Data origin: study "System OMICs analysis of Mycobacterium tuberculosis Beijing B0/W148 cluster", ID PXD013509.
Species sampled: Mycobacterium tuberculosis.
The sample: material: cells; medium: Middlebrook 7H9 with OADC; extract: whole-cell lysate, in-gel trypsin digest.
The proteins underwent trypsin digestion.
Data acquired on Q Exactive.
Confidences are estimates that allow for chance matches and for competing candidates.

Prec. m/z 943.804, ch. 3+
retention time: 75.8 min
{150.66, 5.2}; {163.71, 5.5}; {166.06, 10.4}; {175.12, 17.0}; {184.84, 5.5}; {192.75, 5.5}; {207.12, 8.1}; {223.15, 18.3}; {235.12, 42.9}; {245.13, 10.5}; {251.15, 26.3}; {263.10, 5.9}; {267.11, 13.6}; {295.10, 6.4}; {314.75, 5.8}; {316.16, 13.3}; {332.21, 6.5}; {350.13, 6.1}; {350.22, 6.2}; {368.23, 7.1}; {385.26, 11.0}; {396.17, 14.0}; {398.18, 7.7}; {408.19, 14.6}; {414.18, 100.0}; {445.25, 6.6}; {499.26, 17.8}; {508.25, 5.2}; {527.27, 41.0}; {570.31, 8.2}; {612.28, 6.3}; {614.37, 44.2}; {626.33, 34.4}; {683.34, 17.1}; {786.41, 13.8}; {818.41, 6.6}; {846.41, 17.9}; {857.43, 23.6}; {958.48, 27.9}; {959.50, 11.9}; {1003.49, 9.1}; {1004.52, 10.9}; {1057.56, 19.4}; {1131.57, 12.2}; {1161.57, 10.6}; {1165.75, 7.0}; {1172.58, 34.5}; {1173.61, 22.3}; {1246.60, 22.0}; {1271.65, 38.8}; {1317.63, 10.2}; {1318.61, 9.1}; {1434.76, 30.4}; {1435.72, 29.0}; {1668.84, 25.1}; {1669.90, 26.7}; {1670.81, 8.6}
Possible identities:
#1 FEHLVGYPFAPHYVDVTAGDTQPLR - very high, 99%
Modifications: none | Protein: Haloalkane dehalogenase 1 (dhmA1, P9WMS3) | Residues: 11-35 | Taxon: Mycobacterium tuberculosis | Order taken from the database: F1-H3, P8-A10, P11-Y13, G19-D20, T21-Q22, P23-L24
Assigned peaks: 175.12 y1 +R | 385.26 y3 +PL | 614.37 y5 +TQ | 786.41 y7 +GD | 857.43 y8 +A | 958.48 y9 +T | 1057.56 y10 +V | 1172.58 y11 +D | 1271.65 y12 +V | 1668.84 y15 +PHY | 414.18 b3 +FEH | 527.27 b4 +L | 626.33 b5 +V | 683.34 b6 +G | 846.41 b7 +Y | 1161.57 b10 +PFA | 368.23 y3-17 | 396.17 b3-18 | 499.26 a4 | 818.41 a7 | 207.12 internal PH-28 | 223.15 internal HL-28 | 235.12 internal PH | 245.13 internal PF | 251.15 internal HL | 316.16 internal PFA | 350.22 internal HLV | 398.18 internal PHY | 408.19 internal YPF